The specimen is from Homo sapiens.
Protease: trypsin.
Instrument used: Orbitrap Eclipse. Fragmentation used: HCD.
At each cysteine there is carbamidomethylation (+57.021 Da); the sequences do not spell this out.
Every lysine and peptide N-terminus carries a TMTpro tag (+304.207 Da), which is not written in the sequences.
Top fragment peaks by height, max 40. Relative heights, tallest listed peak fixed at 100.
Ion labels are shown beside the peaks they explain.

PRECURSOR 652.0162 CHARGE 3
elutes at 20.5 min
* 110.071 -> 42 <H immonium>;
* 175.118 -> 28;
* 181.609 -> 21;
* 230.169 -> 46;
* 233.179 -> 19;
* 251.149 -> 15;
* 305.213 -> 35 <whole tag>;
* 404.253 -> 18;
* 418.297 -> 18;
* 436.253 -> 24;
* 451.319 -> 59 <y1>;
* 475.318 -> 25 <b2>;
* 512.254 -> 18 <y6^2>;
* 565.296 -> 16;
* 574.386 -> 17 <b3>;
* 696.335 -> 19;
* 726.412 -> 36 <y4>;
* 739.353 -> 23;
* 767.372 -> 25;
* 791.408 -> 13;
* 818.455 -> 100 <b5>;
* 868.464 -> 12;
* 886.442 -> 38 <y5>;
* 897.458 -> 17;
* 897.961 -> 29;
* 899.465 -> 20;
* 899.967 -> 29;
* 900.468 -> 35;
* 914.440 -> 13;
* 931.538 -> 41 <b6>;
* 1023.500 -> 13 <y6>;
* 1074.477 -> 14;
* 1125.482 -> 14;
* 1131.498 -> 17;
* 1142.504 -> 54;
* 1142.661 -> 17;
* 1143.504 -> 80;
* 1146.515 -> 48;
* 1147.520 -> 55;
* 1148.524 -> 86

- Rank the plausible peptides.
  GIVEDIHCGSMK - confident, 98%

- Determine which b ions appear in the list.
  b2, b3, b5 and b6.

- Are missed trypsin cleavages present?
  No.

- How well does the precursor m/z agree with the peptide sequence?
  The expected m/z is 652.0176, making the error -2.1 ppm.

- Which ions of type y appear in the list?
  y1, y4, y5 and y6.